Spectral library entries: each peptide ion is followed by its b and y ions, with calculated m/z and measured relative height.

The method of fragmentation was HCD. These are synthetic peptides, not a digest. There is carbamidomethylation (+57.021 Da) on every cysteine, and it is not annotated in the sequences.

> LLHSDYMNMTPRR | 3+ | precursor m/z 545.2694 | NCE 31
175.119, 12 "y1"
227.175, 4 "b2"
364.234, 13 "b3"
428.273, 5 "y3"
453.226, 3 "y7++"
529.320, 1 "y4"
534.758, 29 "y8++"
566.293, 1 "b5"
592.271, 17 "y9++"
635.787, 100 "y10++"
704.316, 64 "y11++"
760.858, 5 "y12++"
774.404, 1 "y6"

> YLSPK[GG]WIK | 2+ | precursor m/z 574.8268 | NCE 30
147.113, 12 "y1"
260.197, 3 "y2"
277.155, 35 "b2"
364.187, 10 "b3"
393.237, 16 "y5++"
436.753, 22 "y6++"
446.276, 8 "y3"
493.295, 2 "y7++"
688.414, 6 "y4"
785.467, 43 "y5"
872.499, 100 "y6"
985.583, 10 "y7"
1002.541, 2 "b7"

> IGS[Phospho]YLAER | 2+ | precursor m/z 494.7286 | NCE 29
171.113, 28 "b2"
175.119, 26 "y1"
304.162, 13 "y2"
338.111, 12 "b3"
375.199, 100 "y3"
488.283, 82 "y4"
651.346, 39 "y5"
818.344, 18 "y6"
875.366, 31 "y7"